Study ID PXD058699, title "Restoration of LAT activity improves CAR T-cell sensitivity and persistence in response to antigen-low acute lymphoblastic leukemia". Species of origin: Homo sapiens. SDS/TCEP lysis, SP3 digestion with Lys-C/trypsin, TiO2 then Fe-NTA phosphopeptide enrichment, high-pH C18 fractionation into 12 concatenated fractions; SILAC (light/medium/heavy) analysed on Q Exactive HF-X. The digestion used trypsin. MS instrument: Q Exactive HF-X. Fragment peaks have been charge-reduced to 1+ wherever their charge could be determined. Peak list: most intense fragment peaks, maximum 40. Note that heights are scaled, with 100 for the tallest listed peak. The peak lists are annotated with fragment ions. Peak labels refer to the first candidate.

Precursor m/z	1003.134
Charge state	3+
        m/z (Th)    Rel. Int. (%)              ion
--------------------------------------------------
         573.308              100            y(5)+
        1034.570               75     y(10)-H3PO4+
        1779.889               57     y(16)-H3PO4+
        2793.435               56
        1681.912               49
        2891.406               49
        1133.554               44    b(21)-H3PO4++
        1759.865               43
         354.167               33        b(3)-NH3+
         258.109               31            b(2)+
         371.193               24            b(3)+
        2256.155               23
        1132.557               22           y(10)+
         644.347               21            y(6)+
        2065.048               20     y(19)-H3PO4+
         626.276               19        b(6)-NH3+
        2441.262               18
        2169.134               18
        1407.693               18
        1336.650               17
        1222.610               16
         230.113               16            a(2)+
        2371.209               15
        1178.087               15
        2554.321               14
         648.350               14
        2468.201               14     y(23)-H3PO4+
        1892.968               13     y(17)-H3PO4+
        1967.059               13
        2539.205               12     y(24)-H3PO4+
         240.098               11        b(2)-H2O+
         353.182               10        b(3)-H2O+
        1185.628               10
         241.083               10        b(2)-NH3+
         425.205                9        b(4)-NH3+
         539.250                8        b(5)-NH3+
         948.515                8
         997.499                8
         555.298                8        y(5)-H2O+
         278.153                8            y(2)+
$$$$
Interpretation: QELANSSDATLPDRPLS[+79.9663]PPLT[+79.9663]APPTMK
Match confidence: 0.90
PTMs: phosphorylation on S17 and phosphorylation on T21; Explained intensity: 58%; Bonds covered: 6 of 26